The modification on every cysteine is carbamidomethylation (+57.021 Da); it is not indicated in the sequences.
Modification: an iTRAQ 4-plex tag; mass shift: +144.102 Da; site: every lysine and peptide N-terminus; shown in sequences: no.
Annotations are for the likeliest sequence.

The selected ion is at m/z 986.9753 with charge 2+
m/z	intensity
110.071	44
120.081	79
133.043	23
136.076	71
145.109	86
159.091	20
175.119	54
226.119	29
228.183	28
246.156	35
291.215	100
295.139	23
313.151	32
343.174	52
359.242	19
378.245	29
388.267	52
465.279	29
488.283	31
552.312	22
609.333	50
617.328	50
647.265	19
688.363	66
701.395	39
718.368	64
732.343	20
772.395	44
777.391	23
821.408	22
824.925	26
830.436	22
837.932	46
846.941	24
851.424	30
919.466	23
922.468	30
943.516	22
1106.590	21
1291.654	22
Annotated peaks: y1 +R 175.119, y7 701.395, y8 +E 830.436, y9 +I 943.516, y10 +Y 1106.590, y12 +NA 1291.654, y3-H2O 343.174, b5-CH4SO 732.343, Imm-F 120.081, Imm-Y 136.076, cleaved tag 145.109
Sequence: M(ox)DFQNAYIELGGLGER 0.90
Formula: C83[13C]3H133N22[15N]O28S
Calculated monoisotopic mass: 1971.9482 Da
Explained intensity: 32%
Protein: Sodium/potassium-transporting ATPase subunit alpha-4 (Atp1a4, Q9WV27)
Residues: 546-561
Precursor neutral mass: 1971.936 Da
Order not fixed by the main ion series: M1-Q4, N5-A6, L10-E15

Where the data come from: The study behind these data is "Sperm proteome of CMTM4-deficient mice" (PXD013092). The sample was sourced from Mus musculus. The sample: material: sperm; itraq mix: Cmtm4 knockout and wild type. Protein digestion was performed with trypsin. Spectra from Q Exactive.